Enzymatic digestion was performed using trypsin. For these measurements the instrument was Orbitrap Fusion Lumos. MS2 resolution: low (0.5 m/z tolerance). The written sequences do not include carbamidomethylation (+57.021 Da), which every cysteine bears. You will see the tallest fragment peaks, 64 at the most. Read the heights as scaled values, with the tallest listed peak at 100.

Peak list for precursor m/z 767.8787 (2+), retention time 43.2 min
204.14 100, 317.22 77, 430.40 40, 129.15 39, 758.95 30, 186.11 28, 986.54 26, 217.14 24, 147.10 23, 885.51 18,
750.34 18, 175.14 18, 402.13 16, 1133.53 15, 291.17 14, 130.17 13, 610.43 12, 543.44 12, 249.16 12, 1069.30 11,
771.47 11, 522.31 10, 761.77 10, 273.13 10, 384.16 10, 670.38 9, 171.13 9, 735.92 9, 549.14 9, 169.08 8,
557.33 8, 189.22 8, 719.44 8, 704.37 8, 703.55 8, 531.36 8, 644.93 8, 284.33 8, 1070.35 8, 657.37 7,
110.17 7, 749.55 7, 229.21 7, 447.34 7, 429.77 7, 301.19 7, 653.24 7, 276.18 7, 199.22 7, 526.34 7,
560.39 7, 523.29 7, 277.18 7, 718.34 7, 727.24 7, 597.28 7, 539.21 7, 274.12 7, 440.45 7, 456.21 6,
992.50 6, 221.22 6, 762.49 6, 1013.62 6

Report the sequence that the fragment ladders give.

The 2+ precursor at m/z 767.8787 corresponds to a neutral mass of 1533.743 Da.

y fragments, read from the C-terminus, starting with one water and one proton (19.018):
y1 147.10: +128.08 = K/Q
y2 204.14: +57.04 = G
y3 317.22: +113.08 = L/I
y4 430.40: +113.18 = L/I
y5 543.44: +113.04 = L/I
y6 657.37: +113.93 = N
y7 771.47: +114.10 = N
y8 885.51: +114.04 = N
y9 986.54: +101.03 = T
y10 1133.53: +146.99 = possibly F, or M(+15.99)
Between the last y ion and the whole peptide (MH+): 401.22 = a stretch that the mass alone does not identify

b-ion ladder, read starting at the N-terminus, from a single proton (1.007):
b2 217.14: +216.13 = possibly D + T, or E + S (order not shown)
b3 274.12: +56.98 = G
b4 402.13: +128.01 = K/Q
b5 549.14: +147.01 = possibly F, or M(+15.99)
b(n) 992.50: +443.36 = a stretch that the mass alone does not identify

These steps get as far as [gap 216.13]G(K/Q)[gap 147.01]TNNNLLLG(K/Q), leaving the gaps open. Mass does not tell L from I, so L stands for either.

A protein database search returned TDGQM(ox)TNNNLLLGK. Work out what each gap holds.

- TD: calculated 216.075, observed 216.13
- M(ox): calculated 147.035, observed 147.01
Peptide mass: 1533.746 Da (calculated).

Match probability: 99%
Annotated peaks:
m/z 129.15: y1-H2O
m/z 147.10: y1
m/z 186.11: y2-H2O
m/z 189.22: a2
m/z 204.14: y2
m/z 217.14: b2
m/z 274.12: b3
m/z 317.22: y3
m/z 384.16: b4-H2O
m/z 402.13: b4
m/z 430.40: y4
m/z 526.34: y5-NH3
m/z 543.44: y5
m/z 549.14: b5
m/z 657.37: y6
m/z 758.95: p-H2O^2+
m/z 771.47: y7
m/z 885.51: y8
m/z 986.54: y9
m/z 992.50: b9
m/z 1133.53: y10